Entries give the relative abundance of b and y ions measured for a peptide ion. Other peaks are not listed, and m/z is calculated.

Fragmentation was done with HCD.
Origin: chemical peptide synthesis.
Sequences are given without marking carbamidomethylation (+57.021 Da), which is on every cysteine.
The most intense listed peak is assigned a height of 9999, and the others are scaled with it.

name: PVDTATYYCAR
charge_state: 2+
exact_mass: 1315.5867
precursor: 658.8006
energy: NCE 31
masses: [175.119, 197.128, 246.156, 312.155, 406.187, 413.203, 484.240, 569.250, 585.288, 732.313, 833.361, 904.398, 1005.446, 1120.473, 1219.541]
heights: [993, 4492, 298, 4585, 612, 1311, 829, 2038, 737, 2280, 4985, 3401, 3501, 9999, 2424]
ann: ["y1", "b2", "y2", "b3", "y3", "b4", "b5", "y4", "b6", "y5", "y6", "y7", "y8", "y9", "y10"]

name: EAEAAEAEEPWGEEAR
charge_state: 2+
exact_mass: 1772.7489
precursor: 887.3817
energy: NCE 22
masses: [175.119, 201.087, 246.156, 330.130, 375.199, 401.167, 472.204, 561.263, 601.246, 672.284, 687.302, 722.821, 787.342, 801.326, 844.395, 930.369, 973.437, 1102.480, 1173.517, 1302.560, 1373.597, 1399.565, 1444.634, 1528.607]
heights: [561, 1110, 413, 1104, 676, 1285, 2585, 1576, 2802, 2524, 511, 552, 895, 2505, 9999, 4209, 3686, 3891, 5971, 4304, 1885, 391, 954, 383]
ann: ["y1", "b2", "y2", "b3", "y3", "b4", "b5", "y5", "b6", "b7", "y12 2+", "y13 2+", "y14 2+", "b8", "y7", "b9", "y8", "y9", "y10", "y11", "y12", "b13", "y13", "b14"]

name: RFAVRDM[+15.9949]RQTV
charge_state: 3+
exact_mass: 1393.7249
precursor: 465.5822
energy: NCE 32
masses: [118.086, 219.134, 304.177, 315.695, 373.209, 375.214, 446.727, 474.282, 503.294, 524.777, 546.285, 619.819, 650.329, 765.356]
heights: [3798, 2383, 871, 2878, 9999, 6957, 751, 3896, 2751, 3308, 1911, 2232, 1837, 933]
ann: ["y1", "y2", "b2", "b5 2+", "b6 2+", "b3", "b7 2+", "b4", "y4", "b8 2+", "y9 2+", "y10 2+", "y5", "y6"]

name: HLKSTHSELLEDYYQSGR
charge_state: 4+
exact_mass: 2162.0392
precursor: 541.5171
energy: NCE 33
masses: [175.119, 224.119, 232.140, 251.150, 305.651, 319.172, 447.231, 460.733, 517.275, 573.817, 610.294, 638.338, 695.852, 704.384, 773.358, 777.383, 888.385, 920.458]
heights: [961, 238, 883, 3186, 622, 5395, 9999, 2436, 5917, 3835, 6249, 2179, 8720, 1310, 826, 1667, 376, 243]
ann: ["y1", "y4 2+", "y2", "b2", "y5 2+", "y3", "y4", "b8 2+", "b9 2+", "b10 2+", "y5", "b11 2+", "b12 2+", "b6", "y6", "b13 2+", "y7", "b8"]

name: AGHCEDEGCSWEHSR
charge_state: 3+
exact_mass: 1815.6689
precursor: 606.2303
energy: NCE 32
masses: [129.066, 175.119, 200.109, 262.151, 264.630, 266.125, 335.616, 357.670, 399.210, 401.186, 426.155, 428.648, 481.201, 509.712, 528.253, 555.198, 574.233, 670.225, 714.332, 776.283, 799.268, 801.364, 856.289, 1016.320, 1018.416, 1103.352, 1262.485]
heights: [806, 3086, 2680, 4731, 1019, 5439, 1056, 2231, 8432, 1916, 1077, 1107, 1344, 2483, 9999, 1013, 845, 2873, 7797, 5224, 2269, 8959, 3696, 1457, 2118, 1214, 1051]
ann: ["b2", "y1", "y3 2+", "y2", "y4 2+", "b3", "b6 2+", "y5 2+", "y3", "y6 2+", "b4", "b8 2+", "y7 2+", "y8 2+", "y4", "b5", "y9 2+", "b6", "y5", "y12 2+", "b7", "y6", "b8", "b9", "y8", "b10", "y10"]

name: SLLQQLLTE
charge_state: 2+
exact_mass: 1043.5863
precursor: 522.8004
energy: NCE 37
masses: [148.060, 201.123, 249.108, 314.207, 442.266, 570.325, 683.409]
heights: [8095, 4397, 9999, 1510, 1573, 2225, 726]
ann: ["y1", "b2", "y2", "b3", "b4", "b5", "b6"]

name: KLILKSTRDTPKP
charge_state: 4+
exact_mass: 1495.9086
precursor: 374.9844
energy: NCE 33
masses: [116.071, 171.113, 242.186, 244.166, 341.218, 352.557, 355.270, 381.556, 407.725, 451.241, 456.945, 468.354, 515.288, 528.332, 571.830, 578.856, 627.382, 628.372, 901.474]
heights: [9999, 162, 944, 375, 195, 113, 917, 98, 101, 693, 91, 417, 514, 154, 554, 235, 303, 114, 252]
ann: ["y1", "y3 2+", "b2", "y2", "y3", "b9 3+", "b3", "y10 3+", "y7 2+", "y8 2+", "y12 3+", "b4", "y9 2+", "b9 2+", "y10 2+", "b10 2+", "b11 2+", "y11 2+", "y8"]